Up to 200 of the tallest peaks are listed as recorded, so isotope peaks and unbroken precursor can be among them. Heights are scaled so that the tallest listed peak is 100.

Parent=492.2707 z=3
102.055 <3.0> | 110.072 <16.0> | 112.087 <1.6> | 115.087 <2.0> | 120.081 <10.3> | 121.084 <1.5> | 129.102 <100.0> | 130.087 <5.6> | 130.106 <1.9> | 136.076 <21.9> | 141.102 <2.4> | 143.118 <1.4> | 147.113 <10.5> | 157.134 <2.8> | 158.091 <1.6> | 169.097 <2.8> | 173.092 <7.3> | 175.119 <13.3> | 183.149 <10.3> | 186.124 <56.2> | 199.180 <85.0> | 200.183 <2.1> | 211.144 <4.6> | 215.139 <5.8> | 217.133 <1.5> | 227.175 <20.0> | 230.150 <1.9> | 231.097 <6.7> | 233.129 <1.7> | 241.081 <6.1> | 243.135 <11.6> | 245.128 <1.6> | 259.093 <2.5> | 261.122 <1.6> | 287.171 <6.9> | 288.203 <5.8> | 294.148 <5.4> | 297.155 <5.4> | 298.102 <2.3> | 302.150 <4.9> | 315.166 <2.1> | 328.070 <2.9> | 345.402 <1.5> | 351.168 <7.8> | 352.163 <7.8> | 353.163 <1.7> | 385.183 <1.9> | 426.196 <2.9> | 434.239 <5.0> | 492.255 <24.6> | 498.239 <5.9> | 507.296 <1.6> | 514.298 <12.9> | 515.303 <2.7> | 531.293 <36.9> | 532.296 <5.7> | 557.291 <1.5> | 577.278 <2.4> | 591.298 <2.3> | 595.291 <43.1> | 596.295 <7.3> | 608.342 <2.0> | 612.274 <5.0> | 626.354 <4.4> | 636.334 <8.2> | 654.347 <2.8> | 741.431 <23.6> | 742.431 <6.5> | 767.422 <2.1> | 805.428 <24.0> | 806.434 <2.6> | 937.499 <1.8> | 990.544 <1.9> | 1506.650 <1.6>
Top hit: LLEEGKPIPFGM(+15.99)K - 99%
PTMs: oxidation on M12
Mass error: +0.1 ppm
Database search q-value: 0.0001
Assignments: y1 = 147.113 | y2 = 294.148 | y3 = 351.168 | y4 = 498.239 | y5 = 595.291 | y7 = 805.428 | y9 = 990.544 | b2 = 227.175 | y1-H2O = 129.102 | y1-NH3 = 130.087 | y2-CH4SO = 230.150 | y3-CH4SO = 287.171 | y4-CH4SO = 434.239 | y5-CH4SO = 531.293 | y7-CH4SO = 741.431 | a2 = 199.180 | internal-EGK-H2O = 297.155 | internal-PFG = 302.150 | internal-EGK = 315.166 | imm. E = 102.055 | imm. F = 120.081 | imm. F M+1 = 121.084 | y1-H2O M+1 = 130.106 | a2 M+1 = 200.183 | y5-CH4SO M+1 = 532.296 | y5 M+1 = 596.295 | y7-CH4SO M+1 = 742.431 | y7 M+1 = 806.434

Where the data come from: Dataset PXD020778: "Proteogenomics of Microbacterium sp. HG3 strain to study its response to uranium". The sample derives from Microbacterium sp. Experimental condition: strain: HG3. The proteins were cleaved with trypsin. Instrument of acquisition: Q Exactive HF.